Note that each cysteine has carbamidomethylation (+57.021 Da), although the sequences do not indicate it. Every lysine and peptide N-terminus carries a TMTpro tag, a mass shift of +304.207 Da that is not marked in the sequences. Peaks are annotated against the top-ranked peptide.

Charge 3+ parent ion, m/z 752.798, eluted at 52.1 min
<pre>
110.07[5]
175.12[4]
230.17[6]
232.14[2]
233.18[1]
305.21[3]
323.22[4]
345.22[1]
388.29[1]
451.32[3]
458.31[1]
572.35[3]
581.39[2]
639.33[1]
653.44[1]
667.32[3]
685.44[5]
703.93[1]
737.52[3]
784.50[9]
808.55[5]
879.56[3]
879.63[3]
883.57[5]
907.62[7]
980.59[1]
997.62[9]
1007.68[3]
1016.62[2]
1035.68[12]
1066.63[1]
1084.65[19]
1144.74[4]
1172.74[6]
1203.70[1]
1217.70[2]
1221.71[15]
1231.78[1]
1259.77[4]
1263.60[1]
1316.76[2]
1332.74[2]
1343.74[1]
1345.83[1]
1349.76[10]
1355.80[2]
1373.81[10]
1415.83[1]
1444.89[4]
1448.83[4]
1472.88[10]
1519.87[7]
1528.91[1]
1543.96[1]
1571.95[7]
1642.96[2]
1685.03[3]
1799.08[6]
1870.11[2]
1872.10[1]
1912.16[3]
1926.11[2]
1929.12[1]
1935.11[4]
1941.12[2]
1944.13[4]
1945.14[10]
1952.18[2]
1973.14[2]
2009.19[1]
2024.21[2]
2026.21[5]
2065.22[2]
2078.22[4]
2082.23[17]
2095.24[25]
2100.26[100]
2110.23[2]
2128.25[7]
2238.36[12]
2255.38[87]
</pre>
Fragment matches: {"y1 +R": 175.12, "y2 +G": 232.14, "y3 +I": 345.22, "y4 +L": 458.31, "y5 +N": 572.35, "y6 +I": 685.44, "y7 +V": 784.50, "y8 +V": 883.57, "y9 +N": 997.62, "y10 +S": 1084.65, "y11 +H": 1221.71, "y12 +Q": 1349.76, "y13 +V": 1448.83, "y14 +A": 1519.87, "b1 +K": 737.52, "b2 +A": 808.55, "b3 +V": 907.62, "b4 +Q": 1035.68, "b5 +H": 1172.74, "b6 +S": 1259.77, "b7 +N": 1373.81, "b8 +V": 1472.88, "b9 +V": 1571.95, "b10 +I": 1685.03, "b11 +N": 1799.08, "b12 +L": 1912.16, "y9-NH3": 980.59, "y10-H2O": 1066.63, "y11-H2O": 1203.70, "y12-NH3": 1332.74, "b7-H2O": 1355.80, "a3": 879.63, "a4": 1007.68, "a5": 1144.74, "a6": 1231.78, "a7": 1345.83, "a8": 1444.89, "a9": 1543.96, "Imm-H": 110.07, "tag ion": 305.21}
Peptide call: KAVQHSNVVINLIGR [confident]
Modifications: only the fixed ones | Formula: C88[13C]14H176N26[15N]4O26 | Calculated mass: 2255.3723 Da | Protein: NADH dehydrogenase [ubiquinone] 1 alpha subcomplex subunit 9, mitochondrial (Ndufa9, Q5BK63) | Stretches of unproven order: none

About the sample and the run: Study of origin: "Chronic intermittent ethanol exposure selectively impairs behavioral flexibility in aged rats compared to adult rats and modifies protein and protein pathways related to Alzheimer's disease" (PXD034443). The analysed material came from Rattus norvegicus. Recorded for this sample: material: hippocampus; time: young adult (8 weeks old at start); tmt mix: ethanol gavage and water gavage rats; fraction: 21. Protease: trypsin. Analysis was carried out on Q Exactive HF.